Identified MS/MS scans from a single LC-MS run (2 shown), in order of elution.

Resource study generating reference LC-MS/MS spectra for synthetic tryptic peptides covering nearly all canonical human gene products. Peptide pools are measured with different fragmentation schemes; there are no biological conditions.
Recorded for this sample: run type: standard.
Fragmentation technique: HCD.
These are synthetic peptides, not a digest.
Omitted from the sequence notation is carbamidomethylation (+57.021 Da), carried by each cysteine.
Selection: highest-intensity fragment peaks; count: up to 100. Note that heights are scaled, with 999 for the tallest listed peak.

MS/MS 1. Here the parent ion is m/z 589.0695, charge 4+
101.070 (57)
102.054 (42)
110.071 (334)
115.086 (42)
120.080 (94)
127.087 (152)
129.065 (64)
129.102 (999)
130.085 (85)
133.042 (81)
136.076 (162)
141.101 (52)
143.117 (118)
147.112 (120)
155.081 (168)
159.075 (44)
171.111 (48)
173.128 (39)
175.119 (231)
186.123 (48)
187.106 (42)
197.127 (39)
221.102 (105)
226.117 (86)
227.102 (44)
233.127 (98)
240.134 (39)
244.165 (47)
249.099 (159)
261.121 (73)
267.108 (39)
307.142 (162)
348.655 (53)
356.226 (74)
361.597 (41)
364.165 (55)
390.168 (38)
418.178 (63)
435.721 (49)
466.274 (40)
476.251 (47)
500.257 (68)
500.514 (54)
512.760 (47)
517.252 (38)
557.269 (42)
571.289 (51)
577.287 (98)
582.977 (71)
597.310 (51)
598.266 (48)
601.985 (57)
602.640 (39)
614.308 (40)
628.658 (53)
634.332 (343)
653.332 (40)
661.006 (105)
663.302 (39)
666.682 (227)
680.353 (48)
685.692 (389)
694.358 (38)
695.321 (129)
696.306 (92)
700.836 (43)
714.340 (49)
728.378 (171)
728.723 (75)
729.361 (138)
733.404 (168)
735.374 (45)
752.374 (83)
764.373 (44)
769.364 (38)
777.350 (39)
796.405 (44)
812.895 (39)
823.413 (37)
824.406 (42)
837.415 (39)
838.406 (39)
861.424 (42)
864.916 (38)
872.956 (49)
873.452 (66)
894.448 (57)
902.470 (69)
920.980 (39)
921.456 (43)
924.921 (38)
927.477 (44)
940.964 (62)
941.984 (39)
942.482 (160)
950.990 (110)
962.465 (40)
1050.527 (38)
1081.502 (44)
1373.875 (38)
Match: GLKGPPGPQGRPGRPGQQGVAGER (fairly confident)
Peaks accounted for: {"685.692": "y21 3+", "634.332": "y19 3+", "175.119": "y1", "666.682": "y20 3+", "728.378": "y22 3+", "942.482": "y19-NH3 2+", "143.117": "a2", "950.990": "y19 2+", "356.226": "b4", "582.977": "y17 3+", "902.470": "y18 2+", "101.070": "imm Q", "601.985": "y18 3+", "141.101": "b3-H2O 2+", "597.310": "y12-H2O 2+", "571.289": "y6-NH3", "171.111": "b2", "102.054": "imm E", "941.984": "y19-H2O 2+"}

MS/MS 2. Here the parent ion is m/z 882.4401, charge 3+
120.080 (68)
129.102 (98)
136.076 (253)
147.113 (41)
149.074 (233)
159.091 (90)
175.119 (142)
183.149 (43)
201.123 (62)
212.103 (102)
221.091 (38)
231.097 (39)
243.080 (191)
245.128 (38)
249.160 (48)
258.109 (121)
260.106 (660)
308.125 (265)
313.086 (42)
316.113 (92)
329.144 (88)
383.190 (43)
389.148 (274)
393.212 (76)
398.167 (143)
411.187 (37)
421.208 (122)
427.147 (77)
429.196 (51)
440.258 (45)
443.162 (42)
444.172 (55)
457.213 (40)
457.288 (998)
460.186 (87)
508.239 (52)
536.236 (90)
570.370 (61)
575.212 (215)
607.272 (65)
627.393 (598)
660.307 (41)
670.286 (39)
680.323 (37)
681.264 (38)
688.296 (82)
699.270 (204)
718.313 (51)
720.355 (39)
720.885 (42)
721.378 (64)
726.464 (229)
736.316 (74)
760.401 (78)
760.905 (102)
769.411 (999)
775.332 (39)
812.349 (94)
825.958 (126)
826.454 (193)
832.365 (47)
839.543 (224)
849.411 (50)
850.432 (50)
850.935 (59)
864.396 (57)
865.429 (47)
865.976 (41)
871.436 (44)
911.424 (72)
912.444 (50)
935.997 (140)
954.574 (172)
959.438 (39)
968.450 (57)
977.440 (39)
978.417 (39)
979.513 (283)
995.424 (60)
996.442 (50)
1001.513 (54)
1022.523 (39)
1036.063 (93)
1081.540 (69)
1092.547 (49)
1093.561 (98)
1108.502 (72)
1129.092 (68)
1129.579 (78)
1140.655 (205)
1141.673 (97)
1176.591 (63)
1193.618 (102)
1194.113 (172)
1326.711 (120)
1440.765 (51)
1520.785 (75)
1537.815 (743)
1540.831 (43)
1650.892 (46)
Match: MQEADISGYIPNGEWDLVGIPGKR (confident)
Peaks accounted for: {"769.411": "y14 2+", "457.288": "y4", "1537.815": "y14", "260.106": "b2", "627.393": "y6", "979.513": "y18 2+", "389.148": "b3", "308.125": "internal SGY", "136.076": "imm Y", "726.464": "y7", "839.543": "y8", "575.212": "b5", "1140.655": "y10", "699.270": "internal PNGEWD", "826.454": "y15 2+ isotope", "243.080": "b2-NH3", "954.574": "y9", "1194.113": "y22 2+ isotope", "398.167": "internal PNGE", "175.119": "y1", "935.997": "y17 2+", "825.958": "y15 2+", "421.208": "internal ISGY", "258.109": "internal QE", "1326.711": "y12", "760.905": "y14-NH3 2+", "212.103": "internal PN", "1193.618": "y22 2+", "1093.561": "y20 2+", "1036.063": "y19 2+", "316.113": "internal EAD", "159.091": "imm W", "329.144": "internal QEA", "460.186": "b4", "688.296": "b6", "760.401": "y14-H2O 2+", "1520.785": "y14-NH3", "1108.502": "b10", "1129.092": "y21 2+", "201.123": "internal IS", "570.370": "y5", "995.424": "b9", "444.172": "internal QEAD", "1440.765": "y13", "429.196": "internal EADI", "832.365": "b8", "1650.892": "y15", "440.258": "y4-NH3", "443.162": "b4-NH3", "720.885": "y13 2+", "660.307": "a6", "775.332": "b7", "670.286": "b6-H2O", "221.091": "internal GY"}